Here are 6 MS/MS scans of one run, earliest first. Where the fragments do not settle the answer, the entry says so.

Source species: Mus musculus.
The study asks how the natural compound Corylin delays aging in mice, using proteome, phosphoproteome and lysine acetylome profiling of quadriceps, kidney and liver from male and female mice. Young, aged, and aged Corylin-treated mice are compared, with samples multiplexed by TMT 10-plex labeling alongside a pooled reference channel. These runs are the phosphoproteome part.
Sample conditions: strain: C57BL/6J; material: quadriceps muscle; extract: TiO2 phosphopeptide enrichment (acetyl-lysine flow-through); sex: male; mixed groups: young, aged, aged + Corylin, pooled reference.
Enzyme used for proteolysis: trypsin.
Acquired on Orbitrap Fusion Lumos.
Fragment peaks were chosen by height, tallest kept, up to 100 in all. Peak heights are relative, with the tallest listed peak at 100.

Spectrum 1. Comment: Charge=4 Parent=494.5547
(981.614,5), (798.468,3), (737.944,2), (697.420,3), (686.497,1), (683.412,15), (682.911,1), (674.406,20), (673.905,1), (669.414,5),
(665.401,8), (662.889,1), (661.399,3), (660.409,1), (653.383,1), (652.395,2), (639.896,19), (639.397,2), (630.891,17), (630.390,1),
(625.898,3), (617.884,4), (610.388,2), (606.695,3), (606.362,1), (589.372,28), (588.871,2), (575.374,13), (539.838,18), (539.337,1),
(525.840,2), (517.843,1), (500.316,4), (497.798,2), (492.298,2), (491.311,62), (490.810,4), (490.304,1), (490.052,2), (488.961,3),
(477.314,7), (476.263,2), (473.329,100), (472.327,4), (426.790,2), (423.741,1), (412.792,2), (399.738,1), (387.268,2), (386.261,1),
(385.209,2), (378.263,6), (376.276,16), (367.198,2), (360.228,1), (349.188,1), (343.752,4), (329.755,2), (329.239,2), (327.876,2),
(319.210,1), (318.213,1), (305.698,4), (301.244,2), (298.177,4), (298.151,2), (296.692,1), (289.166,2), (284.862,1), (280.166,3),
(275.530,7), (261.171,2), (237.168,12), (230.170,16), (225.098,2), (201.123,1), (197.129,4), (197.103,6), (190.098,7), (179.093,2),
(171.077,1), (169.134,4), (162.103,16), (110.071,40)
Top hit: [TMT6plex]-VK[TMT6plex]S[Dehydrated]PEPVTSHPK[TMT6plex]
Certainty: 85%
Could also be: none found
Calculated mass: 1974.1871 Da | Bonds covered: 11 of 11 | Protein match: Titin (Ttn, A2ASS6) | Location: 34474-34485 | Protein's organism: Mus musculus | Measured neutral mass: 1974.190 Da
Peaks accounted for:
376.276  y1
473.329  y2
237.168  y2++
610.388  y3
305.698  y3++
697.420  y4
798.468  y5
399.738  y5++
497.798  y7++
329.239  b1
686.497  b2
343.752  b2++
378.263  b3++
426.790  b4++
981.614  b5
491.311  b5++
539.838  b6++
589.372  b7++
639.896  b8++
683.412  b9++
630.891  b8-H2O++
674.406  b9-H2O++
301.244  a1
490.052  prec-H2O++++
169.134  internal PV-CO
197.103  internal SH-CO
197.129  internal PV
201.123  internal VT
225.098  internal SH
280.166  internal PVT-H2O
298.177  internal PVT
385.209  internal PVTS
653.383  internal K[TMT6plex]S[Dehydrated]PE
110.071  H immonium
230.170  tag ion
490.304  prec-H2O++++ isotope

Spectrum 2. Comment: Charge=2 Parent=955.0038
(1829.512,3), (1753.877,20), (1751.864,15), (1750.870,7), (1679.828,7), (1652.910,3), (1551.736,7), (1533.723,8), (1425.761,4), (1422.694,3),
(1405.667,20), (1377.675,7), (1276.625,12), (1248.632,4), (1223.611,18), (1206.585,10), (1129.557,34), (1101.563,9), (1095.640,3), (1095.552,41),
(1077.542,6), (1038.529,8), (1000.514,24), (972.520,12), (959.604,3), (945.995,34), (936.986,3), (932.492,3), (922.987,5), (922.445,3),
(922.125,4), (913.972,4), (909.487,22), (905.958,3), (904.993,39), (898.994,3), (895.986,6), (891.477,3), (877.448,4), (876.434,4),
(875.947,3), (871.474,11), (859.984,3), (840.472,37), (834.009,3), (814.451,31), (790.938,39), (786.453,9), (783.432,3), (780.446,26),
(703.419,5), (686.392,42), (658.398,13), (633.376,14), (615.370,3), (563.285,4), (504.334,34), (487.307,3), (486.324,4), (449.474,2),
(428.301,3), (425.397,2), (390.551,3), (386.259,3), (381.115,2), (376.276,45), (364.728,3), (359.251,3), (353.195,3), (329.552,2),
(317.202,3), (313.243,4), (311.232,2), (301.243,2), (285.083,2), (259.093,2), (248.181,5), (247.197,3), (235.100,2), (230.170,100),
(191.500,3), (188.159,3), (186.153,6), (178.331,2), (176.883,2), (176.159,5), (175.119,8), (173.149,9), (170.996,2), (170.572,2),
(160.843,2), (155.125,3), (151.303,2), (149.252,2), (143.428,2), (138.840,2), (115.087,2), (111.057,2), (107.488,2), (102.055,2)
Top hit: [TMT6plex]-EVK[Succinyl]QGEEFEQK[TMT6plex]
Certainty: 90%
Could also be: none found
Calculated mass: 1907.9882 Da | Bonds covered: 8 of 10 | Protein match: Adenylate kinase isoenzyme 1 (Ak1, Q9R0Y5) | Location: 98-108 | Protein's organism: Mus musculus | Measured neutral mass: 1907.993 Da
Peaks accounted for:
376.276  y1
504.334  y2
633.376  y3
780.446  y4
909.487  y5
1038.529  y6
1095.552  y7
1223.611  y8
686.392  b3
814.451  b4
871.474  b5
1000.514  b6
1129.557  b7
1276.625  b8
1405.667  b9
1533.723  b10
359.251  y1-NH3
486.324  y2-H2O
487.307  y2-NH3
615.370  y3-H2O
891.477  y5-H2O
1077.542  y7-H2O
1206.585  y8-NH3
658.398  a3
786.453  a4
972.520  a6
1101.563  a7
1248.632  a8
1377.675  a9
945.995  prec-H2O++
259.093  internal EE
102.055  E immonium
230.170  tag ion

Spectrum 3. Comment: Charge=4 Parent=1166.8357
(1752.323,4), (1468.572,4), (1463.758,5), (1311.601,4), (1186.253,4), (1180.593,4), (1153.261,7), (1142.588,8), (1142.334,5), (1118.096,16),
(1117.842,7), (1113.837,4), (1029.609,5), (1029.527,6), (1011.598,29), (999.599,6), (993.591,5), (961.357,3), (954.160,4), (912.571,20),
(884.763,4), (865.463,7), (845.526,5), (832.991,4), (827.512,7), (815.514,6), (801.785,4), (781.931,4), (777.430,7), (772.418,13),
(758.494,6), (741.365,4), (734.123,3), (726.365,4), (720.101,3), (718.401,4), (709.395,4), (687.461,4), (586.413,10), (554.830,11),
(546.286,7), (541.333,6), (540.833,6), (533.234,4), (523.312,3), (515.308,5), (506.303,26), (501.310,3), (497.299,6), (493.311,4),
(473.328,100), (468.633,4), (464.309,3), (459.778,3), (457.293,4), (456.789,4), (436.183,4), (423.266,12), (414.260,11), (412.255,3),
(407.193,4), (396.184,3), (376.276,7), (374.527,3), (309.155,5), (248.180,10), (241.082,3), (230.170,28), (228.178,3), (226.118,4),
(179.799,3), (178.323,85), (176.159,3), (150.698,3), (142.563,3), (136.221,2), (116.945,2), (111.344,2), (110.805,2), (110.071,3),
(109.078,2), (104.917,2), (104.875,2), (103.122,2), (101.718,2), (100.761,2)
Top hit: [TMT6plex]-GNK[TMT6plex]SPS[Phospho]PPPDGSPAAT[Phospho]PEIRVNHEPEPASGASPGATIPK[TMT6plex] picked at isotope +2
Certainty: 20%
Could also be: [TMT6plex]-GNK[TMT6plex]SPS[Phospho]PPPDGSPAATPEIRVNHEPEPAS[Phospho]GASPGATIPK[TMT6plex] picked at isotope +2 (15%); [TMT6plex]-GNK[TMT6plex]SPS[Phospho]PPPDGS[Phospho]PAATPEIRVNHEPEPASGASPGATIPK[TMT6plex] picked at isotope +2 (15%); [TMT6plex]-GNK[TMT6plex]SPSPPPDGS[Phospho]PAAT[Phospho]PEIRVNHEPEPASGASPGATIPK[TMT6plex] picked at isotope +2 (10%)
Measured neutral mass: 4663.314 Da (M+2 peak)
Peaks accounted for for the first candidate:
376.276  y1
473.328  y2
586.413  y3
687.461  y4
815.514  y6
912.571  y7
456.789  y7++
999.599  y8
758.494  b3
845.526  b4
423.266  b4++
827.512  b4-H2O
414.260  b4-H2O++
1011.598  b6-H3PO4
506.303  b6-H3PO4++
546.286  b6-H2O++
554.830  b7-H3PO4++
709.395  b10-H3PO4++
865.463  b14-H3PO4++
226.118  internal PGA
407.193  internal PPPD
110.071  H immonium
230.170  tag ion
457.293  y7++ isotope

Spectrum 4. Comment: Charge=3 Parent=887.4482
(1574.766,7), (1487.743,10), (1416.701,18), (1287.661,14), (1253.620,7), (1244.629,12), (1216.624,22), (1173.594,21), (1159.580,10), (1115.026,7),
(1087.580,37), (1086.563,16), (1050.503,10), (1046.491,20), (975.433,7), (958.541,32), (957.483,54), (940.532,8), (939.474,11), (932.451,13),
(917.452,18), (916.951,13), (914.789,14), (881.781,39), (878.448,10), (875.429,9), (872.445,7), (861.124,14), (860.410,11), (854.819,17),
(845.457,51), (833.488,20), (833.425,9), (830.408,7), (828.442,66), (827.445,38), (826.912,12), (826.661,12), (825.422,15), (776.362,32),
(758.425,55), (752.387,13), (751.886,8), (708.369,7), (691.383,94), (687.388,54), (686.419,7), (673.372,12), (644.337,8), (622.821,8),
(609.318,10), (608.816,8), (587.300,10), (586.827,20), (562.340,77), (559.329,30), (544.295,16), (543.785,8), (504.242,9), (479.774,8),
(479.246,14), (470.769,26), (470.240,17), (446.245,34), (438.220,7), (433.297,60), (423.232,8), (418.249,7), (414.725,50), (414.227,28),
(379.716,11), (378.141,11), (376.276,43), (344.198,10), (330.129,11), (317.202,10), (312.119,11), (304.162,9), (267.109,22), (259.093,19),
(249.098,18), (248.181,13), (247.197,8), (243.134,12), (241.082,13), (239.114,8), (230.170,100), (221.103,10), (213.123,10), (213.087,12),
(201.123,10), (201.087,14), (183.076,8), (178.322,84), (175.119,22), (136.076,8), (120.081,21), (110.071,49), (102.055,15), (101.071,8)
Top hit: no reliable match
Measured neutral mass: 2659.323 Da

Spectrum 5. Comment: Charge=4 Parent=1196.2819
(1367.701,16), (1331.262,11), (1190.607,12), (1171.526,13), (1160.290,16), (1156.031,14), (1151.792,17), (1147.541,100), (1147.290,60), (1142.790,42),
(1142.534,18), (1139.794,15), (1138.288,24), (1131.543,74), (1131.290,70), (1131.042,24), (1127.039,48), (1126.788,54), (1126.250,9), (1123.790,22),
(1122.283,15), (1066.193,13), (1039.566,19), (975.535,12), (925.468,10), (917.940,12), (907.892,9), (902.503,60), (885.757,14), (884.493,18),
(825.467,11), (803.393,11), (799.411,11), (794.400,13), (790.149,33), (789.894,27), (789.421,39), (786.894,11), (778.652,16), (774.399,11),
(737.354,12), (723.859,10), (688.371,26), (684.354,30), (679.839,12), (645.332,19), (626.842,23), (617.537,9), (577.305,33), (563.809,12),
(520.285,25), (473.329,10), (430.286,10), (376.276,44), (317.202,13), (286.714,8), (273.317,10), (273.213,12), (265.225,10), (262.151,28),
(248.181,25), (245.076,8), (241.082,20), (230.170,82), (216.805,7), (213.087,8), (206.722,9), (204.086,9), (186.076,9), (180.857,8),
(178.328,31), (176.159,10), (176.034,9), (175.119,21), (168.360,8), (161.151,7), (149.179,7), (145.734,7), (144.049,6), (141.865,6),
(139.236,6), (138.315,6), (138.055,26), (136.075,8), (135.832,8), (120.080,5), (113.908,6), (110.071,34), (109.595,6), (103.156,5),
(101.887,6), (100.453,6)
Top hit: [TMT6plex]-SLEETLHNVDLS[Phospho]S[Phospho]DDELPRDEEALEDSAEEK[TMT6plex]M[Oxidation]EESR picked at isotope +1
Certainty: 35%
Could also be: [TMT6plex]-SLEETLHNVDLSS[Phospho]DDELPRDEEALEDS[Phospho]AEEK[TMT6plex]M[Oxidation]EESR picked at isotope +1 (30%); [TMT6plex]-SLEETLHNVDLS[Phospho]SDDELPRDEEALEDS[Phospho]AEEK[TMT6plex]M[Oxidation]EESR picked at isotope +1 (20%)
Protein match: Caveolae-associated protein 2 (Cavin2, Q63918) | Location: 192-227 | Protein's organism: Mus musculus | Measured neutral mass: 4781.098 Da (M+1 peak)
Peaks accounted for for the first candidate:
175.119  y1
262.151  y2
317.202  b1
430.286  b2
688.371  b4
789.421  b5
902.503  b6
1039.566  b7
520.285  b7++
577.305  b8++
626.842  b9++
1367.701  b10
684.354  b10++
907.892  b13++
884.493  b6-H2O
1171.526  prec-H3PO4++++
110.071  H immonium
230.170  tag ion

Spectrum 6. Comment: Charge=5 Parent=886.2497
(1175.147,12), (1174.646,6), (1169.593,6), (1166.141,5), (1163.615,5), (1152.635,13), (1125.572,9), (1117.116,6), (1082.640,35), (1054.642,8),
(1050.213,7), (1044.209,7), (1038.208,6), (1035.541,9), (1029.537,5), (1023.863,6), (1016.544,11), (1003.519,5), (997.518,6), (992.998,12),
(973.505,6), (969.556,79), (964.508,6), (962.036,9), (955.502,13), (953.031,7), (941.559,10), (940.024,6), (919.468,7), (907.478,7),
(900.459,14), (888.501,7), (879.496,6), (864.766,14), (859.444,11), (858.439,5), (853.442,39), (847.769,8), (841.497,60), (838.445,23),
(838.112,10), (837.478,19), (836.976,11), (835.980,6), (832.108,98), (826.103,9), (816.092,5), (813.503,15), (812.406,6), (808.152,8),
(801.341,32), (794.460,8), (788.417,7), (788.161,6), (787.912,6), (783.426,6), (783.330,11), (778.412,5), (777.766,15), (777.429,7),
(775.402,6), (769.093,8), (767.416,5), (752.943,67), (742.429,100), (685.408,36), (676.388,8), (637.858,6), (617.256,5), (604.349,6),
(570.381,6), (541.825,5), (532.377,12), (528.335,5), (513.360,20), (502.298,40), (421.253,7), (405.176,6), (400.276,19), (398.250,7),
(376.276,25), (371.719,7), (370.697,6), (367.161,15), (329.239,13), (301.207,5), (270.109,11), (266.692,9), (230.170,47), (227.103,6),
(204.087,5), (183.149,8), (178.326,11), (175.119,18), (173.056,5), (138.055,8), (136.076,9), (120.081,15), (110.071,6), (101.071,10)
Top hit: [TMT6plex]-VALGDGVQLPPGDYSTT[Phospho]PGGTLFSTT[Phospho]PGGTRIIYDRK[TMT6plex] picked at isotope +1
Certainty: 40%
Could also be: [TMT6plex]-VALGDGVQLPPGDY[Phospho]STTPGGTLFSTT[Phospho]PGGTRIIYDRK[TMT6plex] picked at isotope +1 (15%); [TMT6plex]-VALGDGVQLPPGDYS[Phospho]TTPGGTLFSTT[Phospho]PGGTRIIYDRK[TMT6plex] picked at isotope +1 (15%); [TMT6plex]-VALGDGVQLPPGDYST[Phospho]TPGGTLFSTT[Phospho]PGGTRIIYDRK[TMT6plex] picked at isotope +1 (5%)
Measured neutral mass: 4426.212 Da (M+1 peak)
Peaks accounted for for the first candidate:
376.276  y1
532.377  y2
266.692  y2++
398.250  y7+++
752.943  y11++
502.298  y11+++
816.092  y20+++
329.239  b1
400.276  b2
513.360  b3
570.381  b4
685.408  b5
742.429  b6
841.497  b7
969.556  b8
1082.640  b9
794.460  y12-H3PO4++
888.501  y14-H3PO4++
962.036  y15-H3PO4++
1174.646  y20-H3PO4++
813.503  a7
941.559  a8
1054.642  a9
173.056  internal GD
270.109  internal PGD
367.161  internal PPGD
617.256  internal PPGDYS
101.071  Q immonium
120.081  F immonium
136.076  Y immonium
230.170  tag ion
1175.147  y20-H3PO4++ isotope